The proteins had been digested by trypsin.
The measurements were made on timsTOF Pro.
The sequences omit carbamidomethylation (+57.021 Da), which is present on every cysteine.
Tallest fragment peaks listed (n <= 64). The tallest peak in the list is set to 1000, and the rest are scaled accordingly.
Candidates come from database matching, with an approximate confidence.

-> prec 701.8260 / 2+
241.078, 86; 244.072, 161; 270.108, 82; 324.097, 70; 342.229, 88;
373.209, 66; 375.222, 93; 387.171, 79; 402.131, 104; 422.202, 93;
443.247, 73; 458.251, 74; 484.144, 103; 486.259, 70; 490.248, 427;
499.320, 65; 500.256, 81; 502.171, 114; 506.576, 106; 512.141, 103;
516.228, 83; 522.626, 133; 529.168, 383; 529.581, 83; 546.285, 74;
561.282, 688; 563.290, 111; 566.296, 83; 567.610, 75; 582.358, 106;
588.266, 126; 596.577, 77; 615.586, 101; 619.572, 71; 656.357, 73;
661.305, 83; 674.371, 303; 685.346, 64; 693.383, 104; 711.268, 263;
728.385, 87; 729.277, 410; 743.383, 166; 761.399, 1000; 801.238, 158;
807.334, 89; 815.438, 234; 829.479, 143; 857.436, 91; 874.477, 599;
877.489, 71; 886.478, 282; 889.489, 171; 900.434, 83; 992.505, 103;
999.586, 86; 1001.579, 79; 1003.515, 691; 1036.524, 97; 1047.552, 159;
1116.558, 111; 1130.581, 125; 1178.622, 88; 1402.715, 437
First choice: [-17.0265]-QCQELSIADVEK (0.99)
Modifications: cyclisation to pyroglutamate on the N-terminus; Molecular formula: C58H95N15O23S; Calculated monoisotopic mass: 1401.6446 Da; Precursor mass error: -5.1 ppm; Share of listed intensity explained: 51%; Bond coverage: 8 of 11
Annotation:
* 761.399 = y7
* 1003.515 = y9
* 561.282 = y5
* 874.477 = y8
* 490.248 = y4
* 729.277 = b6
* 529.168 = b4
* 674.371 = y6
* 711.268 = b6-H2O
* 743.383 = y7-H2O
* 244.072 = a2
* 512.141 = b4-NH3
* 375.222 = y3
* 566.296 = y10++
* 443.247 = int(ELSI)
* 656.357 = y6-H2O